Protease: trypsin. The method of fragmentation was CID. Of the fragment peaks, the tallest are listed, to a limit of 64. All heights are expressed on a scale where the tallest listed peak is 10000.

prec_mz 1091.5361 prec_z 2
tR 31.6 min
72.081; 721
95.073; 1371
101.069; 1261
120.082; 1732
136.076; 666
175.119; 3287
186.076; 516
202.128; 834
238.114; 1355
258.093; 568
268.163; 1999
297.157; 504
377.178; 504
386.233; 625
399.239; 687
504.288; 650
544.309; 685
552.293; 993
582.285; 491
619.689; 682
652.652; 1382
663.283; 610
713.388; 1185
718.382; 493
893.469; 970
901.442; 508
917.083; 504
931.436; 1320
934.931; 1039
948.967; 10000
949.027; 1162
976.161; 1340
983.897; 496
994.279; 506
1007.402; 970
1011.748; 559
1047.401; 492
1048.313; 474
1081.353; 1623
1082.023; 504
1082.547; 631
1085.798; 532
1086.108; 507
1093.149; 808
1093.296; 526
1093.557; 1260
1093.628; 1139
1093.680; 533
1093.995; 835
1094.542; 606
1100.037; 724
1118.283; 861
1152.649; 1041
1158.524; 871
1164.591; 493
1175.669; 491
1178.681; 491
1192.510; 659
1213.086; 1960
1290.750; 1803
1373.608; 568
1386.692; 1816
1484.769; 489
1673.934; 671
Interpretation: VADPIEVGIAAEGLQEMFVR with a potassium ion in place of a proton (+37.956 Da) (unlocalised) - weak, 40%
Precursor neutral mass: 2181.058 Da
Peak assignments:
72.081; 721 [imm(V)]
95.073; 1371 [?]
101.069; 1261 [?]
120.082; 1732 [imm(F)]
136.076; 666 [?]
175.119; 3287 [y1+]
186.076; 516 [?]
202.128; 834 [?]
238.114; 1355 [?]
258.093; 568 [?]
268.163; 1999 [?]
297.157; 504 [?]
377.178; 504 [?]
386.233; 625 [?]
399.239; 687 [?]
504.288; 650 [?]
544.309; 685 [?]
552.293; 993 [y4+]
582.285; 491 [?]
619.689; 682 [?]
652.652; 1382 [?]
663.283; 610 [b6+]
713.388; 1185 [?]
718.382; 493 [?]
893.469; 970 [?]
901.442; 508 [?]
917.083; 504 [?]
931.436; 1320 [?]
934.931; 1039 [?]
948.967; 10000 [y17++]
949.027; 1162 [?]
976.161; 1340 [?]
983.897; 496 [?]
994.279; 506 [?]
1007.402; 970 [?]
1011.748; 559 [?]
1047.401; 492 [?]
1048.313; 474 [?]
1081.353; 1623 [?]
1082.023; 504 [?]
1082.547; 631 [parent-H2O++]
1085.798; 532 [?]
1086.108; 507 [?]
1093.149; 808 [?]
1093.296; 526 [?]
1093.557; 1260 [?]
1093.628; 1139 [?]
1093.680; 533 [?]
1093.995; 835 [?]
1094.542; 606 [?]
1100.037; 724 [?]
1118.283; 861 [?]
1152.649; 1041 [?]
1158.524; 871 [?]
1164.591; 493 [?]
1175.669; 491 [?]
1178.681; 491 [?]
1192.510; 659 [?]
1213.086; 1960 [?]
1290.750; 1803 [?]
1373.608; 568 [?]
1386.692; 1816 [?]
1484.769; 489 [?]
1673.934; 671 [?]